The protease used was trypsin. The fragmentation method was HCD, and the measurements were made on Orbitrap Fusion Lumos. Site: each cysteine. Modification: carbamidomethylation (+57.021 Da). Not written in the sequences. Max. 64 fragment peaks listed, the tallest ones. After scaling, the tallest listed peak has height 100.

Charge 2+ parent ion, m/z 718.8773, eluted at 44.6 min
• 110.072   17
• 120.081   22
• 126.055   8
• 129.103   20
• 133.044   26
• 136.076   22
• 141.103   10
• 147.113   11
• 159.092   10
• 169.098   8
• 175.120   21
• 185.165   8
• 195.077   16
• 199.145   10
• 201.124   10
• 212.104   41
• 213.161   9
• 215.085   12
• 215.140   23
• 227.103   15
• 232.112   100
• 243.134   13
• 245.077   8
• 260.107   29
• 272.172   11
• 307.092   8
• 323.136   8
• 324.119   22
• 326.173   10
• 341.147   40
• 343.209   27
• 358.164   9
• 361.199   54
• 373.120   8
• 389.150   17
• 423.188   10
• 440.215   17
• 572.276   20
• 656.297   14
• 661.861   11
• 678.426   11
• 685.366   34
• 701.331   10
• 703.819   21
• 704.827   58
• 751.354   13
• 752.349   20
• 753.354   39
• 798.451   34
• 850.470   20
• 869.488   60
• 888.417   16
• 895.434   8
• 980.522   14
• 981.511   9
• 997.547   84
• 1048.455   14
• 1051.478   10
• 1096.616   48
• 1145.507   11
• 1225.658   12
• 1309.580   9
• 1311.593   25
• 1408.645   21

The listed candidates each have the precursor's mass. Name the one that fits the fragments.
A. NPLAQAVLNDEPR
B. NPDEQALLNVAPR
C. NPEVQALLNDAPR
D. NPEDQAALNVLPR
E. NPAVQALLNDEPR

The answer is C. Matches (b and y ions) = 5 for A, 6 for B, 14 for C, 7 for D and 5 for E.

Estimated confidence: high, 99%
What each peak is:
| m/z | ion |
|---|---|
| 997.547 | y9 |
| 869.488 | y8 |
| 1096.616 | y10 |
| 212.104 | b2 |
| 341.147 | b3 |
| 685.366 | y6 |
| 798.451 | y7 |
| 343.209 | y3 |
| 324.119 | b3-NH3 |
| 175.120 | y1 |
| 572.276 | y5 |
| 440.215 | b4 |
| 195.077 | b2-NH3 |
| 980.522 | y9-NH3 |
| 1225.658 | y11 |
| 272.172 | y2 |
| 661.861 | y12²⁺ |
| 326.173 | internal PEV |
| 423.188 | b4-NH3 |
| 323.136 | b3-H2O |
Probably mixed in: CVETCPPPYYHFQDWR (3+), giving b2 260.107, y2 361.199, b3 389.150, y5 751.354, y6 888.417, y7 1051.478, y9 1311.593, y10 1408.645